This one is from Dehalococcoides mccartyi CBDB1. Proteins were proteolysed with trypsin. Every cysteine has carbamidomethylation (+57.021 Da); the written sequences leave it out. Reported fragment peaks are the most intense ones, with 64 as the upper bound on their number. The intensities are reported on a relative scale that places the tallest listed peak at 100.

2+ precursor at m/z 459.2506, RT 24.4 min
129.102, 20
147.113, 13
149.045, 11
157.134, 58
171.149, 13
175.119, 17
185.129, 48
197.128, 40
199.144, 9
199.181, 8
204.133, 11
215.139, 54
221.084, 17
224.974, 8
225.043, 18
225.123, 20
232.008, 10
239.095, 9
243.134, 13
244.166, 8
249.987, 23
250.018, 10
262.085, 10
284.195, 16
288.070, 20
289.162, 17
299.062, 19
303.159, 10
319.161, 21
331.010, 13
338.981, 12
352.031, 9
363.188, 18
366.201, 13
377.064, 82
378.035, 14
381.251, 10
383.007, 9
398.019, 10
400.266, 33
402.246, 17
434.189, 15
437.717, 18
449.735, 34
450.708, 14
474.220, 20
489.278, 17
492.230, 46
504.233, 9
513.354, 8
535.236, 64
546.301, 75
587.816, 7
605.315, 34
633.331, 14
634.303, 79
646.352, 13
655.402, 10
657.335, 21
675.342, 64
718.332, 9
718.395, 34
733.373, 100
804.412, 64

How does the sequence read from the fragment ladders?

With m/z 459.2506 and charge 2+, the precursor has a neutral mass of 916.487 Da.

From a start of water plus a proton (19.018), the y ions read from the C-terminal end:
y1 147.113: +128.095 = K
y2 204.133: +57.020 = G
y3 319.161: +115.028 = D
y4 434.189: +115.028 = D
y5 535.236: +101.047 = T
y6 634.303: +99.067 = V
y7 733.373: +99.070 = V
y8 804.412: +71.039 = A
Gap between the last y ion and the whole peptide (MH+): 113.08 = L/I

b series from the N-terminal end, starting value H+ (1.007):
b2 185.129: +184.122 = tentatively A + L/I, order unknown
b3 284.195: +99.066 = V

The assignment is IAVVTDDGK, and calculation gives its mass as 916.487 Da. These steps cannot tell L from I.

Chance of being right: 99%
Labelled peaks:
m/z 129.102: y1-H2O
m/z 147.113: y1
m/z 157.134: a2
m/z 185.129: b2
m/z 204.133: y2
m/z 284.195: b3
m/z 319.161: y3
m/z 434.189: y4
m/z 535.236: y5
m/z 634.303: y6
m/z 733.373: y7
m/z 804.412: y8